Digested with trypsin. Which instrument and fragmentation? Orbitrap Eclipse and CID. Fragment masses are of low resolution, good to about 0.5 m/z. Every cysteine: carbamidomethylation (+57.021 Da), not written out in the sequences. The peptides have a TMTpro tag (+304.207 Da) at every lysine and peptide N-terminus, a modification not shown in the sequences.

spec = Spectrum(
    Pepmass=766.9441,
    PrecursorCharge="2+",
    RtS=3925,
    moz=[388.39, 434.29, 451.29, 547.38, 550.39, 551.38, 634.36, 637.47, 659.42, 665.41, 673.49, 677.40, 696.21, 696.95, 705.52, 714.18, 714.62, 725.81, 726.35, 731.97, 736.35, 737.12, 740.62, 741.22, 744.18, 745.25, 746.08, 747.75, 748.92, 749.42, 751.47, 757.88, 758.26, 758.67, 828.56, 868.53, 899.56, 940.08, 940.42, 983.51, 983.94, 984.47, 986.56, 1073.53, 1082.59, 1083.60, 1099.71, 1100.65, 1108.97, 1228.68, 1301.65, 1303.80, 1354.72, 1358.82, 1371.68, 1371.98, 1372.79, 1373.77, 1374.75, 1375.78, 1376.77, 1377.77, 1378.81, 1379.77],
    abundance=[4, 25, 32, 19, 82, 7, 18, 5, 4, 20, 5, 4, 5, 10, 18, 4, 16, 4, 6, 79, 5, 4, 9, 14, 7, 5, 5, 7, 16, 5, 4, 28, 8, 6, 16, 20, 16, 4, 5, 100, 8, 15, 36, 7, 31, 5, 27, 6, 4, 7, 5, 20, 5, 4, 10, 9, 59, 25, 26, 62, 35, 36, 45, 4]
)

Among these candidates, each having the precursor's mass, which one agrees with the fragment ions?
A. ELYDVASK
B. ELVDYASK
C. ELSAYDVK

Option C.

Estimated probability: 0.99
Peak labels: b6 (983.51), y2 (550.39), y6 (986.56), y1 (451.29), b7 (1082.59), precursor-H2O++ (757.88), y7 (1099.71), b1 (434.29), y3 (665.41), b5 (868.53), b2 (547.38), b4 (705.52), b3 (634.36), y5 (899.56), y4 (828.56), y2 13C (551.38), y7 13C (1100.65), b7 13C (1083.60), a4 (677.40)